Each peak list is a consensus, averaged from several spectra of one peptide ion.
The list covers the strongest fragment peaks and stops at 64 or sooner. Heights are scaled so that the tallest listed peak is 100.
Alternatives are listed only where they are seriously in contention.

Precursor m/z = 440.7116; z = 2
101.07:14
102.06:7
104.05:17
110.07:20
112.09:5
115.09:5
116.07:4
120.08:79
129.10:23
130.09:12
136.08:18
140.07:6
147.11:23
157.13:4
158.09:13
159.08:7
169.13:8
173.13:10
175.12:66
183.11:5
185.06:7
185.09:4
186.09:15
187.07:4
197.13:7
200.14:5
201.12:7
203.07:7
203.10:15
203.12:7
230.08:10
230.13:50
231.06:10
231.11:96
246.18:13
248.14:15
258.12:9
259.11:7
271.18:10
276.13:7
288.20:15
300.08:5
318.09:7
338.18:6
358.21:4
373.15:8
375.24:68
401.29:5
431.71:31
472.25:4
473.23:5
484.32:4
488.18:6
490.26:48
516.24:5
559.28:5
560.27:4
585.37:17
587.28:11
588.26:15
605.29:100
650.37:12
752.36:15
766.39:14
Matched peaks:
175.12  y1 +R
288.20  y2 +L
375.24  y3 +S
490.26  y4 +D
605.29  y5 +N(deam)
752.36  y6 +F
276.13  b2 +QF
158.09  y1-NH3
271.18  y2-NH3
358.21  y3-NH3
472.25  y4-H2O
473.23  y4-NH3
587.28  y5-H2O
588.26  y5-NH3
258.12  b2-H2O
259.11  b2-NH3
373.15  b3-H2O
488.18  b4-H2O
101.07  a1
248.14  a2
431.71  precursor-H2O^2+
173.13  int. SL-CO
183.11  int. SL-H2O
185.06  int. DS-H2O
201.12  int. SL
203.07  int. DS
231.06  int. N(deam)D
300.08  int. N(deam)DS-H2O
318.09  int. N(deam)DS
112.09  immonium R-NH3
120.08  immonium F
Best candidate: QFN(deam)DSLR
Probability: 99%
Competing matches: none close
PTMs: deamidation on N3 | Formula: C37H57N11O14 | Calculated monoisotopic mass: 879.4086 Da | Organism: Escherichia coli

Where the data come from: Sampled organism(s): Escherichia coli. Precursors were fragmented using HCD.